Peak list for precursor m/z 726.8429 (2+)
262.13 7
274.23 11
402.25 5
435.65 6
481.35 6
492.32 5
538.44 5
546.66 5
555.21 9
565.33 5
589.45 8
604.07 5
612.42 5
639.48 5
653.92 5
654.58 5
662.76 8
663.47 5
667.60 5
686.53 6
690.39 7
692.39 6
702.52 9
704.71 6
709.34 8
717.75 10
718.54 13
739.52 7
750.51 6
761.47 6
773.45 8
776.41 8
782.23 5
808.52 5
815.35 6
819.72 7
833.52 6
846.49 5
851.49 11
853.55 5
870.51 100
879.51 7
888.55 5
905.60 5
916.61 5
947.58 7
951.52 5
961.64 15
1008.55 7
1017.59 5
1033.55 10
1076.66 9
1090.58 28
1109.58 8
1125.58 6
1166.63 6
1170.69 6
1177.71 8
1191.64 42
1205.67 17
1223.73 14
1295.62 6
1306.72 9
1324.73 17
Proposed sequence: TC(+57.02)TGYPALEADVR
Chance of being right: 99%
Chemical formula: C61H97N17O22S | Calculated monoisotopic mass: 1451.6715 Da | Precursor error: -0.2 ppm | Bond coverage: 8 of 12 | Order not fixed by the main ion series: T1-C2, E9-D11, V12-R13
Ions assigned: b2 = 262.13, y2 = 274.23, b4-H2O = 402.25, a5 = 555.21, b5-H2O = 565.33, y5 = 589.45, y6 = 702.52, prec-H2O^2 = 717.75, y7 = 773.45, b8-H2O = 846.49, y8-NH3 = 853.55, y8 = 870.51, y9 = 1033.55, y10 = 1090.58, y11 = 1191.64

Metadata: Sample details: run type: fraction series; organism: Candidatus Nanohaloarchaeum antarcticus with Halorubrum lacusprofundi (enrichment co-culture); material: cells (whole cell protein extract); extract: SDS-PAGE gel slice, in-gel trypsin digest; fraction: gel slice below 52 kDa. Peptides were generated by digestion with trypsin. The measurements were made on Orbitrap Fusion Lumos. Fragment m/z values are accurate only to about 0.5.